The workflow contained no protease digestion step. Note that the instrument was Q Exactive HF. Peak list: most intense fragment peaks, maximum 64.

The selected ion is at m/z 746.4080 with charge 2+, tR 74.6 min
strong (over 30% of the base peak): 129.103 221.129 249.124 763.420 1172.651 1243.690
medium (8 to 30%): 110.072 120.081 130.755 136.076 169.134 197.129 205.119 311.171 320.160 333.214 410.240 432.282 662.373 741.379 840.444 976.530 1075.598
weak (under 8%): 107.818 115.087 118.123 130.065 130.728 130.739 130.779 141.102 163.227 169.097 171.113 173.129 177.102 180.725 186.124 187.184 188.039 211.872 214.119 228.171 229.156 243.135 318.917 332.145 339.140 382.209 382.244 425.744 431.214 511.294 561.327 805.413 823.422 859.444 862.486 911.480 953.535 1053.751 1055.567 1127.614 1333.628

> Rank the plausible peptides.
TFAPVNVTTEVKSV
Reliability: confident
Lower-ranked matches: none close

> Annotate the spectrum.
  120.081 Imm-F
  141.102 internal AP-28
  169.097 internal AP
  169.134 internal PV-28
  186.124 internal VN-28
  197.129 internal PV
  205.119 y2
  214.119 internal VN
  221.129 a2
  228.171 internal VK
  249.124 b2
  311.171 internal PVN
  320.160 b3
  332.145 internal TTE
  333.214 y3
  382.209 y7^2
  410.240 internal PVNV
  431.214 internal VTTE
  432.282 y4
  561.327 y5
  662.373 y6
  763.420 y7
  862.486 y8
  976.530 y9
  1075.598 y10
  1172.651 y11
  1243.690 y12